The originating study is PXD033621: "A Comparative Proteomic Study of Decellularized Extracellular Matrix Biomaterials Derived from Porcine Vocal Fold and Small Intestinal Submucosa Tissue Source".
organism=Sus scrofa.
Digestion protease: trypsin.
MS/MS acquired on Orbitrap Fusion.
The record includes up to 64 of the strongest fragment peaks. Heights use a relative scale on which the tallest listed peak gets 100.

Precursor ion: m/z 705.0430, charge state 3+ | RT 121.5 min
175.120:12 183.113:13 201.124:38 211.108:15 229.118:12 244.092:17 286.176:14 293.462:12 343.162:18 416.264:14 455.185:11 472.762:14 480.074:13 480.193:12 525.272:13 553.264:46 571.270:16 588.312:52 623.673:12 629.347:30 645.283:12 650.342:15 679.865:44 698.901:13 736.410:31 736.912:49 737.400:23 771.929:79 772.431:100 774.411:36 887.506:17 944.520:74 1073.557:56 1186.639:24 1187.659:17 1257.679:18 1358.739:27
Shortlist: {"EVENVAITALEGLK[+58.0055]GDLAGR": 0.75, "anything else": 0.25}
Peak labels: y1 at 175.120, a2 at 201.124, b2-18 at 211.108, b2 at 229.118, internal EN at 244.092, internal AIT at 286.176, internal VEN at 343.162, y4 at 416.264, b4-17 at 455.185, y9^2 at 472.762, b5-18 at 553.264, b5 at 571.270, y6 at 588.312, y12^2 at 629.347, y13^2 at 679.865, y14^2 at 736.410, y14^2 isotope at 736.912, y15^2 at 771.929, y15^2 isotope at 772.431, y7 at 774.411, y8 at 887.506, y9 at 944.520, y10 at 1073.557, y11 at 1186.639, y12 at 1257.679, y13 at 1358.739